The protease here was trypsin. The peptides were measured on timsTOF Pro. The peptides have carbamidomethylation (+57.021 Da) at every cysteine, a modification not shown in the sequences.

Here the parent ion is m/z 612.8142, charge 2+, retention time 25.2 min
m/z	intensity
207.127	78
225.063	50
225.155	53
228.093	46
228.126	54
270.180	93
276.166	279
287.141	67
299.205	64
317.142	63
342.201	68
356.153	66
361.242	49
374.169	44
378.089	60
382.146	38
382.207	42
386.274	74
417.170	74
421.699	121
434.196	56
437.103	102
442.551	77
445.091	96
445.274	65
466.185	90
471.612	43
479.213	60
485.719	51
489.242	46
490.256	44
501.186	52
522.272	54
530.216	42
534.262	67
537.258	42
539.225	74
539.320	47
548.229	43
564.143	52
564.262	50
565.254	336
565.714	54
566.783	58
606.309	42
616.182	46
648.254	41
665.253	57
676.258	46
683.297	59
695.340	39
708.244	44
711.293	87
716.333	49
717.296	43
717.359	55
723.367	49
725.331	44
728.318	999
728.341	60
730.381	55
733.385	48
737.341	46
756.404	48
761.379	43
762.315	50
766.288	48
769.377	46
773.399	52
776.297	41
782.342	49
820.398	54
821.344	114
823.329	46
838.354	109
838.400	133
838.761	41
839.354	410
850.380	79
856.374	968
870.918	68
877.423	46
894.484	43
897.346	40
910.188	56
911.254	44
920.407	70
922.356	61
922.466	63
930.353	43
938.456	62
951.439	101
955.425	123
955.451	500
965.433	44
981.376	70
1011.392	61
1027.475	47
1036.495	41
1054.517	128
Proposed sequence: VAVVQYSSDTR (confidence 99%)
Formula: C52H85N15O19; Theoretical neutral mass: 1223.6146 Da; Share of listed intensity explained: 44%; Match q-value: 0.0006
What each peak is: 270.180 is b3; 276.166 is y2; 356.153 is y6-NH3++; 374.169 is y3-NH3; 548.229 is y5-NH3; 565.254 is y5; 711.293 is y6-NH3; 728.318 is y6; 730.381 is b7-NH3; 839.354 is y7-NH3; 856.374 is y7; 955.451 is y8; 1036.495 is y9-H2O; 1054.517 is y9